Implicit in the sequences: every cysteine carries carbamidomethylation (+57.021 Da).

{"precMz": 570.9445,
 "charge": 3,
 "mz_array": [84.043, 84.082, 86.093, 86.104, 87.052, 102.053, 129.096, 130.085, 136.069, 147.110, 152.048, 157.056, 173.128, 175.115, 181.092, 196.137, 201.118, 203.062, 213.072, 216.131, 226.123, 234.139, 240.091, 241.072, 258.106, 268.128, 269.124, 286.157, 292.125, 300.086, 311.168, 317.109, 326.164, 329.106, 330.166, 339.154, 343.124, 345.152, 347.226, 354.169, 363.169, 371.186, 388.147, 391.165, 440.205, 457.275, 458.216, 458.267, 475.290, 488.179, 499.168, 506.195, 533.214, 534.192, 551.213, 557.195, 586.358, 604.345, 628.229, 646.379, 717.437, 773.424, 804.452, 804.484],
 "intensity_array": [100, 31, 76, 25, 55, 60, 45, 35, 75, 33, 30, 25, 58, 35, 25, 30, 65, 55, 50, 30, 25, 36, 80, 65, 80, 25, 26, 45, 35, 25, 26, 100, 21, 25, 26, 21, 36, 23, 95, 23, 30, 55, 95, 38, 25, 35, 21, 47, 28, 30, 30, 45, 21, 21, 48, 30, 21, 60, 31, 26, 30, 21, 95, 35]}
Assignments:
m/z 147.110: y1 +K
m/z 347.226: y3 +LS
m/z 475.290: y4 +Q
m/z 804.452: y7 +SLE
m/z 317.109: b3 +SDN
m/z 388.147: b4 +A
m/z 551.213: b5 +Y
m/z 130.085: y1-NH3
m/z 216.131: y2-H2O
m/z 457.275: y4-H2O
m/z 458.267: y4-NH3
m/z 300.086: b3-NH3
m/z 534.192: b5-NH3
m/z 330.166: internal SLE
m/z 363.169: internal AYQ
m/z 84.082: immonium K-NH3
Peptide call: SDNAYQEVSLEQLSK (prob. 99%)
Modifications: none | Share of listed intensity explained: 29% | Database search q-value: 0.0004 | Protein: Fe(3+)-citrate-binding protein YfmC (yfmC, O34348) | Neutral mass: 1709.812 Da | Residues whose order the peaks leave open: S1-N3, Q6-V8, S9-E11, L13-S14

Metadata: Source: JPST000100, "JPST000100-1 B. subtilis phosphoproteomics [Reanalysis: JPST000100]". Source organism: Bacillus subtilis. The sample: extract: phosphopeptide enrichment. The digestion used trypsin. Analysis was carried out on TripleTOF 5600.